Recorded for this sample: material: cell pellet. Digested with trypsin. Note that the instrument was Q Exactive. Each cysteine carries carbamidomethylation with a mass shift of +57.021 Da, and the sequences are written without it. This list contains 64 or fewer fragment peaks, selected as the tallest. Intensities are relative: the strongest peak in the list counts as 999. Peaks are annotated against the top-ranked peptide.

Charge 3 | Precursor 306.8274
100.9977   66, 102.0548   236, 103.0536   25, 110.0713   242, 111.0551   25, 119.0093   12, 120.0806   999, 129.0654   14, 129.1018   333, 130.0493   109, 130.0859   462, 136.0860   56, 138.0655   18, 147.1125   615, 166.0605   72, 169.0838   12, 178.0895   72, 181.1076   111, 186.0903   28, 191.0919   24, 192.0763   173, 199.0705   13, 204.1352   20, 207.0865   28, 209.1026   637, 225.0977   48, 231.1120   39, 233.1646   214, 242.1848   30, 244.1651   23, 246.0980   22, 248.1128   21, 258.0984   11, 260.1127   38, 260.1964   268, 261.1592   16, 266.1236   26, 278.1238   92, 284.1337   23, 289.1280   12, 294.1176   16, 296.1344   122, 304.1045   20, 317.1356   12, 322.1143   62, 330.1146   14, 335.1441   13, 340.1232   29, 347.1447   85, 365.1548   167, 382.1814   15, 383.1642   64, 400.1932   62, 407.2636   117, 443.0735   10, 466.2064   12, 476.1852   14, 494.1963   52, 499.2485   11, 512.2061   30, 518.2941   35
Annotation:
147.1125 → y1
260.1964 → y2
407.2636 → y3
204.1352 → y3++
209.1026 → b2
296.1344 → b3
383.1642 → b4
512.2061 → b5
129.1018 → y1-H2O
130.0859 → y1-NH3
242.1848 → y2-H2O
518.2941 → y4-H2O
191.0919 → b2-H2O
278.1238 → b3-H2O
365.1548 → b4-H2O
494.1963 → b5-H2O
181.1076 → a2
207.0865 → int HS-H2O
225.0977 → int HS
233.1646 → int FI-CO
261.1592 → int FI
102.0548 → Imm-E
110.0713 → Imm-H
120.0806 → Imm-F
Match: AHSSEFIK
Posterior probability: 0.99
Modified residues: none
Molecular formula: C41H63N11O13
Theoretical neutral mass: 917.4607 Da
Error: -0.3 ppm
Share of listed intensity explained: 79%
Backbone bonds with an ion: 6 of 7
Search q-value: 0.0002
From protein: CTP synthase (pyrG, A0AA87NRH1)
Position in protein: 404-411
Neutral mass: 917.460 Da